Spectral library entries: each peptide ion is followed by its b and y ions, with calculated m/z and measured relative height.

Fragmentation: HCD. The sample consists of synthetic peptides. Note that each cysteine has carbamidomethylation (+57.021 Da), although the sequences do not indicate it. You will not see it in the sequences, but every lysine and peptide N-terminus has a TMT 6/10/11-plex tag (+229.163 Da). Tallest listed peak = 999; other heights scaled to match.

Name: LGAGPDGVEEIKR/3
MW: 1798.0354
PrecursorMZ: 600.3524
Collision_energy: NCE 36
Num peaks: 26
175.1190 130 y1
323.2341 110 y3^2
343.2543 120 b1
387.7554 180 y4^2
400.2757 60 b2
452.2767 20 y5^2
471.3128 120 b3
528.3343 120 b4
530.3217 999 y7^2
636.3615 60 y9^2
645.4609 20 y3
664.8722 120 y10^2
700.3907 70 y11^2
728.9015 430 y12^2
740.4140 390 b6
774.5035 20 y4
797.4355 180 b7
812.9692 170 b12^2
896.5039 50 b8
903.5461 70 y5
1025.5465 70 b9
1059.6360 40 y7
1154.5891 40 b10
1267.6731 10 b11
1271.7157 20 y9
1328.7372 30 y10

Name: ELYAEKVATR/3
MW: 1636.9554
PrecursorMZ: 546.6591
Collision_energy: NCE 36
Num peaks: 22
175.1190 979 y1
276.1666 100 y2
347.2037 120 y3
359.2128 430 b1
402.2687 190 y5^2
446.2722 90 y4
466.7899 70 y6^2
472.2969 380 b2
502.3085 60 y7^2
583.8402 260 y8^2
596.8525 999 b6^2
635.3602 330 b3
640.3822 629 y9^2
646.3867 669 b7^2
681.9053 619 b8^2
706.3973 250 b4
732.4291 729 b9^2
835.4399 310 b5
932.5726 70 y6
1003.6097 140 y7
1166.6731 120 y8
1279.7572 70 y9

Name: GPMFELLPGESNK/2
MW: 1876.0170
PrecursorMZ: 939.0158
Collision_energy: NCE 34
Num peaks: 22
287.1917 150 b1
376.2757 110 y1
384.2444 10 b2
487.2794 50 y7^2
490.3187 60 y2
515.2849 100 b3
577.3507 150 y3
662.3533 110 b4
706.3933 30 y4
763.4147 100 y5
791.3959 300 b5
860.4675 999 y6
904.4800 420 b6
973.5516 160 y7
1017.5640 470 b7
1086.6356 90 y8
1171.6383 10 b9
1215.6782 50 y9
1300.6809 30 b10
1362.7467 30 y10
1501.7559 10 b12
1590.8398 20 y12

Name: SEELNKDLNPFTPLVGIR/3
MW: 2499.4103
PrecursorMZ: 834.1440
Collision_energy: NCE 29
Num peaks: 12
175.1190 222 y1
637.8533 888 b7^2
654.4297 222 y6
694.3953 333 b8^2
751.4167 999 b9^2
873.4774 111 b11^2
924.0012 222 b12^2
963.5723 111 y15^2
999.5986 555 y9
1113.6415 222 y10
1163.6566 111 b17^2
1226.7256 333 y11

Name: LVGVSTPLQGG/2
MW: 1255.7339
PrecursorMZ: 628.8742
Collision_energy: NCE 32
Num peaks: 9
261.1194 190 y3
343.2543 330 b1
442.3227 130 b2
471.2562 190 y5
499.3441 180 b3
598.4125 270 b4
685.4446 400 b5
786.4922 999 b6
996.6291 420 b8

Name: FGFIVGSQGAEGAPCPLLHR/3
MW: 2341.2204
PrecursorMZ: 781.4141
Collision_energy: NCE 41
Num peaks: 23
175.1190 290 y1
312.1779 130 y2
377.2386 130 b1
398.2184 20 y6^2
425.2619 80 y3
434.2601 150 b2
446.7447 30 y7^2
538.3460 60 y4
581.3285 849 b3
635.3987 430 y5
694.4125 999 b4
793.4810 440 b5
795.4294 80 y6
850.5024 230 b6
892.4822 519 y7
937.5345 110 b7
963.5193 30 y8
1020.5408 200 y9
1065.5930 30 b8
1122.6145 40 b9
1149.5834 70 y10
1220.6205 40 y11
1277.6420 60 y12

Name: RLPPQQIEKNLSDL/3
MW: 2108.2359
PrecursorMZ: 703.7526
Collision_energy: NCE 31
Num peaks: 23
132.1019 154 y1
193.6393 77 b1^2
247.1288 154 y2
250.1813 154 b2^2
298.7077 154 b3^2
334.1609 154 y3
347.2341 231 b4^2
386.2713 384 b1
411.2634 538 b5^2
475.2927 999 b6^2
499.3554 384 b2
531.8347 538 b7^2
596.3560 615 b8^2
774.9849 231 b9^2
805.9512 845 y12^2
821.5195 77 b5
832.0064 307 b10^2
888.5485 154 b11^2
918.5458 307 y6
932.0645 77 b12^2
1047.5884 538 y7
1160.6724 231 y8
1288.7310 154 y9

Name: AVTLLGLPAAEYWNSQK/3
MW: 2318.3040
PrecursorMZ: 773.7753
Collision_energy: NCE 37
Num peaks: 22
301.2073 50 b1
376.2757 400 y1
400.2757 90 b2
501.3234 160 b3
504.3343 210 y2
591.3663 420 y3
614.4075 340 b4
705.4092 410 y4
711.8644 20 y10^2
727.4915 270 b5
784.5130 999 b6
891.4886 270 y5
897.5970 739 b7
1054.5519 120 y6
1065.6869 20 b9
1136.7241 20 b10
1183.5945 70 y7
1254.6316 50 y8
1265.7666 40 b11
1325.6687 20 y9
1422.7214 60 y10
1428.8300 30 b12

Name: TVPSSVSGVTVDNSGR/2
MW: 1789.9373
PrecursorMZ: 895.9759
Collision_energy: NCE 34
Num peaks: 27
175.1190 150 y1
232.1404 20 y2
319.1725 40 y3
331.2179 709 b1
430.2863 999 b2
433.2154 649 y4
548.2423 50 y5
614.3711 60 b4
647.3107 30 y6
681.3364 30 y14^2
701.4031 90 b5
730.8706 30 y15^2
748.3584 70 y7
800.4716 90 b6
847.4268 10 y8
904.4483 60 y9
944.5250 50 b8
991.4803 140 y10
1043.5934 90 b9
1090.5487 40 y11
1144.6411 40 b10
1177.5808 50 y12
1243.7096 20 b11
1264.6128 50 y13
1358.7365 170 b12
1361.6655 869 y14
1460.7340 90 y15